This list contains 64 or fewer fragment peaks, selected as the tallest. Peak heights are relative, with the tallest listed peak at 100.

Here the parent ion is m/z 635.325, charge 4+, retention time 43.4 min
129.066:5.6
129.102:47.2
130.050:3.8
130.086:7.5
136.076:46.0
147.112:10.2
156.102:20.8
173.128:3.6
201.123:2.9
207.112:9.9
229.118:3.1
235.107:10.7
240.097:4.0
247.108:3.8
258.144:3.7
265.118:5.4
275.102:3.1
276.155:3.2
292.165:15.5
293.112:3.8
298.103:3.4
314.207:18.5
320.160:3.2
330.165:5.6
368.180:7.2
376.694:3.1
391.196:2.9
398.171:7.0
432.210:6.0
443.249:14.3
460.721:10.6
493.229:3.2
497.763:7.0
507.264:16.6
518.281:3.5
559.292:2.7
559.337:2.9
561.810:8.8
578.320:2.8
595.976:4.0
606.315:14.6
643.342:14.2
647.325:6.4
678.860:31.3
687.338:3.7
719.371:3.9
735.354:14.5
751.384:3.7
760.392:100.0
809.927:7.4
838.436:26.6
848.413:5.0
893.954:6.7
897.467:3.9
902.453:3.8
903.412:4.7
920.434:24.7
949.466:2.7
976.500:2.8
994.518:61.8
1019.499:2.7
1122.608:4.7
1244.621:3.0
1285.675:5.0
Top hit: LK[+72.0211]EYEQGVYAYKPHIEELEK
Posterior probability: 60%
Runners-up: none in contention
What each peak is: y1-H2O at 129.102, y1-NH3 at 130.086, Imm-Y at 136.076, y1 at 147.112, int. YA-CO at 207.112, int. YA at 235.107, y2-H2O at 258.144, int. EY-CO at 265.118, int. EY-H2O at 275.102, y2 at 276.155, int. YK at 292.165, int. EY at 293.112, b2 at 314.207, int. GVY at 320.160, int. K[+72.0211]E at 330.165, b5++ at 368.180, int. GVYA at 391.196, int. YAY at 398.171, b6++ at 432.210, b3 at 443.249, b7++ at 460.721, int. K[+72.0211]EY at 493.229, y8++ at 497.763, y12+++ at 507.264, y4 at 518.281, y14+++ at 559.292, y9++ at 561.810, a4 at 578.320, b4 at 606.315, y10++ at 643.342, y5 at 647.325, y11++ at 678.860, int. PHIEEL at 719.371, b5 at 735.354, y12-H2O++ at 751.384, y12++ at 760.392, y13++ at 809.927, y14++ at 838.436, y15-NH3++ at 893.954, y7 at 897.467, b7-NH3 at 903.412, b7 at 920.434, y8-H2O at 976.500, y8 at 994.518, b8 at 1019.499, y9 at 1122.608, y10 at 1285.675

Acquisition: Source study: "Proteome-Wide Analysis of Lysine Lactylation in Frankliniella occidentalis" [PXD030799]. Origin (species): Frankliniella sp. BIOUG14947-G11. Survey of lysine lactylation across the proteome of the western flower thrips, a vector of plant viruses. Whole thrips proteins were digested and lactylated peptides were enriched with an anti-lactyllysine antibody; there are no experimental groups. Experimental condition: material: whole insect; extract: anti-lactyllysine immunoaffinity enrichment. Protein digestion was performed with trypsin. Peptides were fragmented with HCD and the spectra were recorded on Q Exactive HF.